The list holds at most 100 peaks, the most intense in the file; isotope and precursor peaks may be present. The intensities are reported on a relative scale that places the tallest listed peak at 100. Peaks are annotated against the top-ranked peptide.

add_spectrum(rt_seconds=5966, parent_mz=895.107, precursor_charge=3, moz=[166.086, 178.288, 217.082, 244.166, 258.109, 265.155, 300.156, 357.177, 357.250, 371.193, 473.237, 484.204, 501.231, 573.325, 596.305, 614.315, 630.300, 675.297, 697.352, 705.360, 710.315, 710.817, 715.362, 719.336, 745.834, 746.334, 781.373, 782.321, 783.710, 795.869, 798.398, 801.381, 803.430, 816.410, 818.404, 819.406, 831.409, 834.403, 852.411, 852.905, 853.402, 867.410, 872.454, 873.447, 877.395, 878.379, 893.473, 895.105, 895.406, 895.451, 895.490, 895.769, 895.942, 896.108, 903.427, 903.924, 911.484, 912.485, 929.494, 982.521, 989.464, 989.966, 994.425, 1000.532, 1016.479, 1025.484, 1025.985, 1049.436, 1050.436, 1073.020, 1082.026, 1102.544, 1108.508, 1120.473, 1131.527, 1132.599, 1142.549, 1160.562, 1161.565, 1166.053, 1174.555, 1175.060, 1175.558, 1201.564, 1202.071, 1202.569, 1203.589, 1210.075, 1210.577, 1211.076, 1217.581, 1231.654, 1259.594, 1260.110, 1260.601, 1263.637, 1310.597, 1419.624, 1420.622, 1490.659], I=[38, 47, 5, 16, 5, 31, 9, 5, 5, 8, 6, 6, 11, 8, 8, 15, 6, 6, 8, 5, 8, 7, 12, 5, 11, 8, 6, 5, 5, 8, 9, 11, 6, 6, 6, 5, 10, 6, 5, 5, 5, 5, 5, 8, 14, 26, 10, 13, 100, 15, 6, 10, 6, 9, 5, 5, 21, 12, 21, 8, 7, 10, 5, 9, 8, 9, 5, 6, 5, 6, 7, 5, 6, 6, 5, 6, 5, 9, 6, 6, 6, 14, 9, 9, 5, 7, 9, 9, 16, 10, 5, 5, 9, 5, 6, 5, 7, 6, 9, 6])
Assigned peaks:
mz,ion
166.086,y1
265.155,y2
217.082,b2
501.231,b5
614.315,b6
715.362,b7
816.410,b8
929.494,b9
1000.532,b10
1160.562,b11
1217.581,b12
484.204,b5-NH3
596.305,b6-H2O
697.352,b7-H2O
798.398,b8-H2O
911.484,b9-H2O
982.521,b10-H2O
1142.549,b11-H2O
473.237,a5
895.105,parent 3+
258.109,int(EGA)
300.156,int(LEG)
357.177,int(EGAV)
371.193,int(ALEG)
912.485,b9-H2O isotope
1161.565,b11 isotope
Top hit: SENGLLTTIAC(+57.02)GPTGEVNYALEGAVF
P(correct): 0.99
Elemental formula: C117H183N29O41S
Calculated monoisotopic mass: 2682.2847 Da
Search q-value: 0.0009
Precursor neutral mass: 2682.299 Da
Specificity: one end was not made by the enzyme
Residues whose order the peaks leave open: S1-E2, N3-L5, P13-A24

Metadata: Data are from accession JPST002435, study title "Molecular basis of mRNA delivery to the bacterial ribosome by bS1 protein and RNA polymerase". The sample is from Escherichia coli. Whole-cell cross-linking of E. coli, RpoB pull-down, digestion, peptide size-exclusion chromatography fractionation; LC-MS/MS on Orbitrap Fusion Lumos. Sample conditions: fraction: peptide SEC fraction 7. The peptides come from proteins digested with trypsin. For these measurements the instrument was Orbitrap Fusion Lumos and fragmentation was done by HCD.